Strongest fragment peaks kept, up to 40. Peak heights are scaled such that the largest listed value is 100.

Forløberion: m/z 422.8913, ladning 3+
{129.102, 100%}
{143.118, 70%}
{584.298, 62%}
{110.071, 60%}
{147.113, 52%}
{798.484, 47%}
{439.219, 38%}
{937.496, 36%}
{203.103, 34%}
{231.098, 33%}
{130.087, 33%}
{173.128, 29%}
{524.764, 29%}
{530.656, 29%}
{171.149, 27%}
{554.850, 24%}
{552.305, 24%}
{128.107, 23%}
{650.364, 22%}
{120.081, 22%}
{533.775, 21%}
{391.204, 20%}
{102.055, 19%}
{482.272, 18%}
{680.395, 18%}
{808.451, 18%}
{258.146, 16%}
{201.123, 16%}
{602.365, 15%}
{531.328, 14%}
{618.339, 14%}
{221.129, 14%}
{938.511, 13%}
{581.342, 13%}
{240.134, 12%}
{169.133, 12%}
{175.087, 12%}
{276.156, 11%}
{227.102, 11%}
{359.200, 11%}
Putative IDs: {"VTEEQKIYEK": 0.99}
Modifications: none | Elemental formula: C56H91N13O20 | Monoisotopic mass: 1265.6503 Da | Matched intensity: 48% | Observed mass: 1265.652 Da | Order not shown by the fragments: none
Interpreted peaks:
| m/z | ion |
|---|---|
| 102.055 | imm. E |
| 129.102 | y1-H2O |
| 130.087 | y1-NH3 |
| 147.113 | y1 |
| 173.128 | a2 |
| 201.123 | b2 |
| 258.146 | y2-H2O |
| 276.156 | y2 |
| 439.219 | y3 |
| 524.764 | y8-H2O²⁺ |
| 533.775 | y8²⁺ |
| 552.305 | y4 |
| 584.298 | y9²⁺ |
| 680.395 | y5 |
| 808.451 | y6 |
| 937.496 | y7 |

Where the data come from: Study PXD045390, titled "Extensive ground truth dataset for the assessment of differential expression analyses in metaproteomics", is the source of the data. Proteolysis: trypsin. MS2 spectra: HCD, acquired on Orbitrap Exploris 480.